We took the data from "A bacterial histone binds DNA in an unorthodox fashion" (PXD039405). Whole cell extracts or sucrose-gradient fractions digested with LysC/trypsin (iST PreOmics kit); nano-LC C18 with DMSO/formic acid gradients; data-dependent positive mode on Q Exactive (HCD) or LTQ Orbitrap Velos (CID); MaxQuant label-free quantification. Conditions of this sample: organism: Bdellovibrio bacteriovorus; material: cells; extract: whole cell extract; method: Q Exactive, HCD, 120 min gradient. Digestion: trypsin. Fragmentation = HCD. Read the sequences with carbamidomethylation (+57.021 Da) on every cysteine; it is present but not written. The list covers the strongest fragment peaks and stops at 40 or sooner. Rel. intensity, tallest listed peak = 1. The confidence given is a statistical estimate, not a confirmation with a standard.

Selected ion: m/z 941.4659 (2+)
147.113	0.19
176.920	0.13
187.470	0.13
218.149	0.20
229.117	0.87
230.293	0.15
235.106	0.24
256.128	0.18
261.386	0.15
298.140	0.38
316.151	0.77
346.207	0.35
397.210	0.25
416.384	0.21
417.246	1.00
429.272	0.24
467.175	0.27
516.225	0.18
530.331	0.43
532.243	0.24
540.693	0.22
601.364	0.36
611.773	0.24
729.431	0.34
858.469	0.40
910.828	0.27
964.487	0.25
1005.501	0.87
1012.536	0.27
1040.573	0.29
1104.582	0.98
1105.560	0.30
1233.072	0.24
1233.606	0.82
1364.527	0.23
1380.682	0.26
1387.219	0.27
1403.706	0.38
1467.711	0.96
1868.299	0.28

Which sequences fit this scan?
1) IDSVSFEVM[Oxidation]EQALAQAK | 99%

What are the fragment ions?
147.11 is y(1), 218.15 is y(2), 229.12 is b(2), 235.11 is int(SF), 298.14 is b(3)-H2O, 316.15 is b(3), 346.21 is y(3), 397.21 is b(4)-H2O, 417.25 is y(4), 530.33 is y(5), 601.36 is y(6), 729.43 is y(7), 858.47 is y(8), 1005.50 is y(9), 1040.57 is y(10)-CH4SO, 1104.58 is y(10), 1233.61 is y(11), 1380.68 is y(12), 1467.71 is y(13)

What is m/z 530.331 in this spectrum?
m/z 530.331 is labelled y(5), which refers to the last 5 residues (LAQAK), charge 1+.

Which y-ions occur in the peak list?
y1, y2, y3, y4, y5, y6, y7, y8, y9, y10, y11, y12 and y13.

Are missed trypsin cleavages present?
Missed sites: 0.